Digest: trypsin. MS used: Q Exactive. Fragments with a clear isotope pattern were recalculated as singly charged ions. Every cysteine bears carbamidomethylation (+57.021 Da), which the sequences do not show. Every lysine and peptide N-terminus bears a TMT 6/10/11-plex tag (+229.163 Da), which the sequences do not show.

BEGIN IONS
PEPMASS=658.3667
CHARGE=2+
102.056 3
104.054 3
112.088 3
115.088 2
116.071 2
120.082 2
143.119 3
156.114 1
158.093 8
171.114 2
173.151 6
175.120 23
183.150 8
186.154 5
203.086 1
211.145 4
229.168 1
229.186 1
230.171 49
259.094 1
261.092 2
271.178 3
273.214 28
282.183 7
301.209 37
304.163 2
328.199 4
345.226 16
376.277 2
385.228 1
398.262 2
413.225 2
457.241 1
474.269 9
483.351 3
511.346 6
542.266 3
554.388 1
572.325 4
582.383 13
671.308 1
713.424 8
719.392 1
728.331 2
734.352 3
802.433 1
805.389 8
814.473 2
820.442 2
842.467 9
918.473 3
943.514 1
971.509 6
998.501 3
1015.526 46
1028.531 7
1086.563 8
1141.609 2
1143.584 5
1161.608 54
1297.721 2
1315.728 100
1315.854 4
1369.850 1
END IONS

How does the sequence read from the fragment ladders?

A precursor at m/z 658.3667 with charge 2+ means a neutral mass of 1314.719 Da.

y series, C-terminal residue first, counted from water plus a proton (19.018):
y1 175.120: +156.102 = R
y3 345.226: +170.106 = a gap consistent with A + V, or G + L/I
y4 474.269: +129.043 = E
y6 734.352: +260.083 = a gap consistent with E + M
y7 805.389: +71.037 = A
y8 918.473: +113.084 = L/I
y9 1015.526: +97.053 = P
End of the y ladder to MH+: 300.20 = A with the terminal +229.16

b series from the N-terminal end, starting value H+ (1.007):
b1 301.209: +300.202 = A with the terminal +229.16
b2 398.262: +97.053 = P
b3 511.346: +113.084 = L/I
b4 582.383: +71.037 = A
b5 713.424: +131.041 = M
b6 842.467: +129.043 = E
b7 971.509: +129.042 = E
b8 1028.531: +57.022 = G
b9 1141.609: +113.078 = L/I
Taking water and the last b ion from MH+ leaves 156.11 = R

Answer: the peptide is APIAMEEGLR, with calculated mass 1314.717 Da. Note that the steps do not separate L from I.

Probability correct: 99%
Ions assigned: 102.06: immonium E | 104.05: immonium M | 112.09: immonium R-NH3 | 143.12: internal GL-CO | 158.09: y(1)-NH3 | 171.11: internal GL | 175.12: y(1) | 183.15: internal PI-CO | 203.09: internal AM | 211.15: internal PI | 230.17: whole tag | 259.09: internal EE | 261.09: internal ME | 271.18: y(2)-NH3 | 273.21: a(1) | 282.18: internal PIA | 301.21: b(1) | 328.20: y(3)-NH3 | 345.23: y(3) | 398.26: b(2) | 413.23: internal PIAM | 457.24: y(4)-NH3 | 474.27: y(4) | 483.35: a(3) | 511.35: b(3) | 542.27: internal PIAME | 554.39: a(4) | 582.38: b(4) | 671.31: internal PIAMEE | 713.42: b(5) | 734.35: y(6) | 805.39: y(7) | 814.47: a(6) | 842.47: b(6) | 918.47: y(8) | 943.51: a(7) | 971.51: b(7) | 998.50: y(9)-NH3 | 1015.53: y(9) | 1028.53: b(8) | 1141.61: b(9) | 1315.73: prec